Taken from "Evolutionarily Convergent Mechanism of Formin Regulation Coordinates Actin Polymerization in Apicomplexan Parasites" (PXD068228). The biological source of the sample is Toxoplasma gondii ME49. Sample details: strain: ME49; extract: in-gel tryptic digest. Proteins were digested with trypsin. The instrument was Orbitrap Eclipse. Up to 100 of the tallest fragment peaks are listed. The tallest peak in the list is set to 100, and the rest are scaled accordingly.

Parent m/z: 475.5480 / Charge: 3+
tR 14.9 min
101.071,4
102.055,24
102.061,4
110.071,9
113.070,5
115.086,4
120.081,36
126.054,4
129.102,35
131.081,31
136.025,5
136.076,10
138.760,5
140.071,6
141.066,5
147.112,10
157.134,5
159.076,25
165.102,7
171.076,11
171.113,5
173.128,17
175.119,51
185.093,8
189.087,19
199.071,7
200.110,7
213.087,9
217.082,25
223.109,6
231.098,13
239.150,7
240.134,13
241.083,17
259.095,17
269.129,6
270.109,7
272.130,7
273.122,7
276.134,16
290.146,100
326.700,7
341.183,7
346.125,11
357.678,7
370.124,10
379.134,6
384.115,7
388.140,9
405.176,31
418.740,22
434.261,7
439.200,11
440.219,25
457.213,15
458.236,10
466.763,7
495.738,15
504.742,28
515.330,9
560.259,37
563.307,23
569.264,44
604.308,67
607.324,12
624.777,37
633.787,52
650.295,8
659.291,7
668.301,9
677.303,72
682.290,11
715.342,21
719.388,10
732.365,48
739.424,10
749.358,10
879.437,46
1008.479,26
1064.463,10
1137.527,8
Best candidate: ASEEEFQKADDR
Estimated confidence: secure
Modifications: none
Theoretical neutral mass: 1423.6216 Da
Precursor mass error: +0.4 ppm
Share of listed intensity explained: 71%
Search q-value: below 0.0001
Protein: RNA recognition motif-containing protein (TGME49_236540, S8EZK4)
Position in protein: 129-140
Species: Toxoplasma gondii
Order not fixed by the main ion series: K8-A9
Fragment matches: 290.146 y2, 677.303 y11^2+, 604.308 y5, 633.787 y10^2+, 175.119 y1, 732.365 y6, 879.437 y7, 569.264 y9^2+, 624.777 y10-H2O^2+, 560.259 y9-H2O^2+, 120.081 imm F, 131.081 a2, 405.176 y3, 504.742 y8^2+, 1008.479 y8, 159.076 b2, 217.082 int(SE), 440.219 y7^2+, 102.055 imm E, 715.342 y6-NH3, 189.087 int(SE-CO), 241.083 int(EE-H2O), 259.095 int(EE), 276.134 int(FQ), 495.738 y8-H2O^2+, 231.098 int(EE-CO), 346.125 int(SEE), 370.124 int(EEE-H2O), 668.301 y11-H2O^2+, 388.140 int(EEE), 1137.527 y9, 273.122 y2-NH3, 199.071 int(SE-H2O), 270.109 b3-H2O, 357.678 y6-H2O^2+, 141.066 b2-H2O, 101.071 imm Q